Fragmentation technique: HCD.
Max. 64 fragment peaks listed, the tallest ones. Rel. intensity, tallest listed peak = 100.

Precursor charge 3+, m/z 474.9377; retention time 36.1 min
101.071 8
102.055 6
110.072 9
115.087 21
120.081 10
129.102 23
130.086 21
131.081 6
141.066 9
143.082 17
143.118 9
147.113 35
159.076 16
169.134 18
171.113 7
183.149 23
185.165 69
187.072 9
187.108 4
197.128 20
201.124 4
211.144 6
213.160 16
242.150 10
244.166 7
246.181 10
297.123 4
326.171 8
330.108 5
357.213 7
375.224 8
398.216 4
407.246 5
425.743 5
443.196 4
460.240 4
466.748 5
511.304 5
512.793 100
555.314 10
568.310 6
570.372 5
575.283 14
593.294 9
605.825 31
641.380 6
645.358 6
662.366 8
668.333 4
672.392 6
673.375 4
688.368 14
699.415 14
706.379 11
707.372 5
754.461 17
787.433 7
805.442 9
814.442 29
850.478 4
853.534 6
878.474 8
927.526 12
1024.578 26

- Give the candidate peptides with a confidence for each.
  VIGEPIDERGPIK, high

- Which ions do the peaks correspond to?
  147.11 y1, 570.37 y5, 699.42 y6, 814.44 y7, 927.53 y8, 1024.58 y9, 512.79 y9²⁺, 605.83 y11²⁺, 662.37 y12²⁺, 213.16 b2, 129.10 y1-H2O, 130.09 y1-NH3, 568.31 y10-H2O²⁺, 706.38 b7-H2O, 185.17 a2, 143.12 int IG-CO, 159.08 int GE-CO, 171.11 int IG, 183.15 int PI-CO, 187.07 int GE, 211.14 int PI, 326.17 int PID, 668.33 int PIDERG, 102.06 imm E

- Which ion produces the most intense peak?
  The peak at m/z 512.793 is the ion y9²⁺, which here means the last 9 residues (PIDERGPIK), charge 2+.

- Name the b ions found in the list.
  b2.

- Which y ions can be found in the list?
  y1, y5, y6, y7, y8, y9, y11 and y12.

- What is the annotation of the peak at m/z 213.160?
  The signal at m/z 213.160 is annotated b2: the first 2 residues (VI), charge 1+.